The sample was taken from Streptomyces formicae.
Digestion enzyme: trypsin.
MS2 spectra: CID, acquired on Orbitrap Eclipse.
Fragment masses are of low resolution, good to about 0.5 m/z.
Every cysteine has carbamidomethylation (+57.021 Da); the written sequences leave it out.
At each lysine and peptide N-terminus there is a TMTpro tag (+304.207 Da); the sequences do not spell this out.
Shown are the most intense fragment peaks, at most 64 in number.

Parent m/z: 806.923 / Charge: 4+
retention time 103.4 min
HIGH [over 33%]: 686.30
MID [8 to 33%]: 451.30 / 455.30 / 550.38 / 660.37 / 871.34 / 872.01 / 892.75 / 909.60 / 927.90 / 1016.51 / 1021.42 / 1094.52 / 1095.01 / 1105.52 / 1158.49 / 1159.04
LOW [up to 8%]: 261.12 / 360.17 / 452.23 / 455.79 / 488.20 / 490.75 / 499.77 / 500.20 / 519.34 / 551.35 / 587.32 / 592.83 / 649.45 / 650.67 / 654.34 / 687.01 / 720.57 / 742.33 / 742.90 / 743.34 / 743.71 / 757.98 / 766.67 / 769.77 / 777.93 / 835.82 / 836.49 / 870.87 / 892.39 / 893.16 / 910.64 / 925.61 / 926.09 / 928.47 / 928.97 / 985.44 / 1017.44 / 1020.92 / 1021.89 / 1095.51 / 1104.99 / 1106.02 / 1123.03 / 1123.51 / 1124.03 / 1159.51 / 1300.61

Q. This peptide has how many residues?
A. Residue count: 24.

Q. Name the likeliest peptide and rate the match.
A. SYVCTTPEEIDAALDAFGAPYVVK
Reliability: 99%

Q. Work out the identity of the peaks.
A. [(451.30, "y1"), (550.38, "y2"), (649.45, "y3"), (909.60, "y5"), (455.30, "y5++"), (519.34, "y7++"), (592.83, "y8++"), (1105.52, "y18++"), (654.34, "b3"), (1016.51, "b6"), (1021.42, "b16++"), (1095.01, "b17++"), (1123.03, "b18++"), (1159.04, "b19++"), (686.30, "b9++ or y10++"), (871.34, "b13++ or y14++"), (927.90, "b14++ or y15++"), (452.23, "y1 isotope"), (551.35, "y2 isotope"), (910.64, "y5 isotope"), (1017.44, "b6 isotope")]

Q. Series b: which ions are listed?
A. b3, b6, b16, b17, b18 and b19.

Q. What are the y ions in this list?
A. y1, y2, y3, y5, y7, y8 and y18.

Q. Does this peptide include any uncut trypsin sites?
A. None.

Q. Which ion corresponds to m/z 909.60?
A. mz=909.60; ion=y5; description=the last 5 residues (PYVVK), charge 1+